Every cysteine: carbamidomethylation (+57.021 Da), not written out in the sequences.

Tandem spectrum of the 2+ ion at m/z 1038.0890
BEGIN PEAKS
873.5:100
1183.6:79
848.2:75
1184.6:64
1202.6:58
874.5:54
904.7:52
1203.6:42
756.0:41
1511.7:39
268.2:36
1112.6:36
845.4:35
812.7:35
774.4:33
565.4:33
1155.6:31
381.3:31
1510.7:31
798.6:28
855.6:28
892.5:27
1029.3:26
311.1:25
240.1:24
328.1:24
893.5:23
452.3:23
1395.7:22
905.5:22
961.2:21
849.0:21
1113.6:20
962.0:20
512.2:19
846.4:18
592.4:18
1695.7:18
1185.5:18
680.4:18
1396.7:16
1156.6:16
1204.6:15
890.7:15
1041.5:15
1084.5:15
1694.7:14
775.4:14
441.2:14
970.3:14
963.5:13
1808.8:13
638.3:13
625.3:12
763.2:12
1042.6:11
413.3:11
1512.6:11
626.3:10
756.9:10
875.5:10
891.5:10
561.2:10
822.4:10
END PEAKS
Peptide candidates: {"K(+8.01)R(+10.01)EEAAAVPAAAPDDLALLK(+8.01)": "confident"}
Modified residues: a heavy SILAC label on K1, a heavy SILAC label on R2 and a heavy SILAC label on K20 | Formula: C72[13C]18H153N17[15N]8O29 | Calculated monoisotopic mass: 2074.1633 Da | Precursor mass error: +0.1 ppm | Matched intensity: 70% | Protein match: Protein LYRIC (MTDH, Q86UE4) | Organism: Homo sapiens
Explained peaks: 268.2 -> y2 | 381.3 -> y3 | 452.3 -> y4 | 565.4 -> y5 | 680.4 -> y6 | 892.5 -> y8 | 963.5 -> y9 | 1202.6 -> y12 | 822.4 -> y17++ | 561.2 -> b4 | 774.4 -> b7 | 873.5 -> b8 | 1041.5 -> b10 | 1112.6 -> b11 | 1183.6 -> b12 | 592.4 -> b12++ | 1395.7 -> b14 | 1510.7 -> b15 | 756.0 -> b15++ | 812.7 -> b16++ | 1694.7 -> b17 | 848.2 -> b17++ | 904.7 -> b18++ | 855.6 -> b8-H2O | 845.4 -> a8 | 961.2 -> b19++ or y19-H2O++ | 970.3 -> y19++ or b9 | 1029.3 -> p-H2O++ | 775.4 -> b7 isotope | 874.5 -> b8 isotope | 1042.6 -> b10 isotope | 1113.6 -> b11 isotope | 1184.6 -> b12 isotope | 1203.6 -> y12 isotope | 1396.7 -> b14 isotope | 1695.7 -> b17 isotope

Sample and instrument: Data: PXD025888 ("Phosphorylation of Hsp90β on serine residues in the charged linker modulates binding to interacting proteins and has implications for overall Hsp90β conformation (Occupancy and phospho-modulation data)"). Sample origin: Homo sapiens. Instrument for these spectra: Orbitrap Fusion. Fragment m/z values are accurate only to about 0.5.